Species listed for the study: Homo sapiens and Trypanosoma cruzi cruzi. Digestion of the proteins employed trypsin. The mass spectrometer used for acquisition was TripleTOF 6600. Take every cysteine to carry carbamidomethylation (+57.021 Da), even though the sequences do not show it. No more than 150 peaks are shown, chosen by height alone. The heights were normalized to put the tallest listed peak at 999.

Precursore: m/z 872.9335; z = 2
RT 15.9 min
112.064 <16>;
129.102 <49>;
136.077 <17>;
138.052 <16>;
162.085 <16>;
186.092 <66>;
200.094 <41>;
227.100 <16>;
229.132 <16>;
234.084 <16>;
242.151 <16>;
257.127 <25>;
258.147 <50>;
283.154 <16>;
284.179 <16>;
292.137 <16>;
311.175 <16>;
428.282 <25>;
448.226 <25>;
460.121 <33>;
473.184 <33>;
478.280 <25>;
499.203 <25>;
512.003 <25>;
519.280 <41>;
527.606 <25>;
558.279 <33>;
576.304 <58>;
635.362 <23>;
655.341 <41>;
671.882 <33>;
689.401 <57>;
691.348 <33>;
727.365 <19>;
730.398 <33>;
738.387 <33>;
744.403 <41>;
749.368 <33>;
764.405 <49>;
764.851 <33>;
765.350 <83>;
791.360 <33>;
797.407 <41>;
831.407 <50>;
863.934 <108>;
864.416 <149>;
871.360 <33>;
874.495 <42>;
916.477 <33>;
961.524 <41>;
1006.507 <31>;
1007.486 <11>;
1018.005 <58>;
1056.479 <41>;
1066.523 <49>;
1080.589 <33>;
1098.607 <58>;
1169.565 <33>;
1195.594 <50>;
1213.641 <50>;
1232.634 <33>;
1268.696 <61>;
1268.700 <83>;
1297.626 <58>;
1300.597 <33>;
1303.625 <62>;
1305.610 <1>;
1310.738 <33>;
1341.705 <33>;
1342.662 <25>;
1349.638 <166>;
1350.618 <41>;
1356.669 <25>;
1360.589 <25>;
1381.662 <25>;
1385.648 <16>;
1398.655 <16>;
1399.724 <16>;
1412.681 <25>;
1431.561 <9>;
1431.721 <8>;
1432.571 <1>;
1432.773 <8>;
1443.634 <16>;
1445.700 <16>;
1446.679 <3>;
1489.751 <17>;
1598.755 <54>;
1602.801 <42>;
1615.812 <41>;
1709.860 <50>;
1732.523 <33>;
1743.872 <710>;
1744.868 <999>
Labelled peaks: 519.280 y5, 576.304 y6 +G, 961.524 y10, 1098.607 y11 +H, 1602.801 y15, 257.127 b3 +AAN, 1056.479 b10, 1169.565 b11 +L, 1297.626 b13 +GA, 1398.655 b14 +T, 1598.755 b16 +AE, 129.102 y1-18, 258.147 y2-18, 558.279 y6-18, 1080.589 y11-18, 1195.594 y12-17, 1381.662 b14-17, 791.360 b16-17^2, 229.132 a3, 863.934 parent-18^2, 864.416 parent-17^2, 1744.868 parent
Possible peptides:
- AANFENHSGKLGATAEK: very high
Formula: C74H117N23O26
Calculated monoisotopic mass: 1743.8540 Da
Precursor error: -0.9 ppm
Explained intensity: 40%
Bond coverage: 10 of 16
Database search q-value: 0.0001
Protein match: Vinculin (VCL, P18206)
Residues: 630-646
Taxon: Homo sapiens
Precursor neutral mass: 1743.852 Da